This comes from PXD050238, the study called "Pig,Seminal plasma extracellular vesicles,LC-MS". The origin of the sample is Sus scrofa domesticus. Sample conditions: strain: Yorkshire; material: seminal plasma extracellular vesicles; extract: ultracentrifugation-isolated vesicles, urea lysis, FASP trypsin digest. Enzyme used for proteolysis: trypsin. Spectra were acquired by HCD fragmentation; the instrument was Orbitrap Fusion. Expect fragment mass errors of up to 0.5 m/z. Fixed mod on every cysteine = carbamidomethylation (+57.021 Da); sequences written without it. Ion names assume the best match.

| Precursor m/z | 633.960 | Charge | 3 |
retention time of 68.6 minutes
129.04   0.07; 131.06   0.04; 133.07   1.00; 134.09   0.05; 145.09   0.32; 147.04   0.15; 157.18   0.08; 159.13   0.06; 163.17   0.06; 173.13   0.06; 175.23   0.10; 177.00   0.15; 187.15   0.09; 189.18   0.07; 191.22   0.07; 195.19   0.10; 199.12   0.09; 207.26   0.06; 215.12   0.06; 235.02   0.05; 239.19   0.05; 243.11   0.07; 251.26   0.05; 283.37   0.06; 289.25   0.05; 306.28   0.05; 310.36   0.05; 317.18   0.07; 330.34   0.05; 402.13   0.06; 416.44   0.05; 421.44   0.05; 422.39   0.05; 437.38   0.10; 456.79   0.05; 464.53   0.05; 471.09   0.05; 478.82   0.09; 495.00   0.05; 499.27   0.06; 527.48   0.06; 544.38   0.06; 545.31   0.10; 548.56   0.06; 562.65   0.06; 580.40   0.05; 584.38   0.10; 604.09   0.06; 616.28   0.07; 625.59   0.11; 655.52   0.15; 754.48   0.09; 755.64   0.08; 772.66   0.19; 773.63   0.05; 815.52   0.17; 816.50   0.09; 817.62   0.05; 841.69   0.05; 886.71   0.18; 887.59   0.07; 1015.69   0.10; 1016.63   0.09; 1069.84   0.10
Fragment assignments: 175.23 [y1]; 306.28 [y2]; 437.38 [y3]; 584.38 [y4]; 655.52 [y5]; 815.52 [y6]; 1015.69 [y8]; 289.25 [b2]; 145.09 [b2^2+]; 772.66 [b7]; 157.18 [y1-18]; 544.38 [b5-18]; 545.31 [b5-17]; 886.71 [y15^2+ or y7]; 773.63 [b7 13C]; 816.50 [y6 13C]
Candidate sequences:
  QCSVSPLLEACAFMMR - 99%
Elemental formula: C79H130N22O24S4
Theoretical neutral mass: 1898.8511 Da
Matched intensity: 31%
Backbone bonds with an ion: 9 of 15
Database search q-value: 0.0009
Neutral mass: 1898.858 Da
Residues whose order the peaks leave open: Q1-C2, S3-L7, E9-A10